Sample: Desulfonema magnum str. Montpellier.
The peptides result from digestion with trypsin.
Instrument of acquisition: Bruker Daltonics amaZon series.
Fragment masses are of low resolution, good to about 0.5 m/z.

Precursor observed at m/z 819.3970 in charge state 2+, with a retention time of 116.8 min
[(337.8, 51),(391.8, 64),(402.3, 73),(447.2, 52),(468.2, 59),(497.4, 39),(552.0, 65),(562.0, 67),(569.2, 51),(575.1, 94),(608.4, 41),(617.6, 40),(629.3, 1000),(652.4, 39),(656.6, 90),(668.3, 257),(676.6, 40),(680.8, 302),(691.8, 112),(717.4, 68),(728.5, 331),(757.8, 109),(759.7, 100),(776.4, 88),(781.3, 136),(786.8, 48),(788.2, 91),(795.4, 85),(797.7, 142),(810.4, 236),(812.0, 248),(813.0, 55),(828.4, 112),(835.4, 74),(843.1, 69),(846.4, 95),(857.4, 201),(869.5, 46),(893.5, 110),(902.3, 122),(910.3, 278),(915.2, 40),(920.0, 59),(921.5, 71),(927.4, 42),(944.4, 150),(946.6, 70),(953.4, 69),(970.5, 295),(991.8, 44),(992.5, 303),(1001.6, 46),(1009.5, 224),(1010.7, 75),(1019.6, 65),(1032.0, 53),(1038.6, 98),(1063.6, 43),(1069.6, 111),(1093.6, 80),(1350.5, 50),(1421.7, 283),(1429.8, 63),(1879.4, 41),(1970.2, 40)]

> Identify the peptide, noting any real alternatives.
YNQYVIEVPEDIR
How sure: high, 99%

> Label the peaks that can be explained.
m/z 629.3: y5
m/z 728.5: y6
m/z 992.5: b8-NH3
m/z 680.8: y11^2
m/z 970.5: y8
m/z 910.3: b7
m/z 668.3: b5
m/z 810.4: precursor-H2O^2
m/z 1009.5: b8
m/z 857.4: y7
m/z 781.3: b6
m/z 1069.6: y9
m/z 893.5: b7-NH3
m/z 1010.7: b8+i
m/z 953.4: y8-NH3
m/z 569.2: b4
m/z 1350.5: b11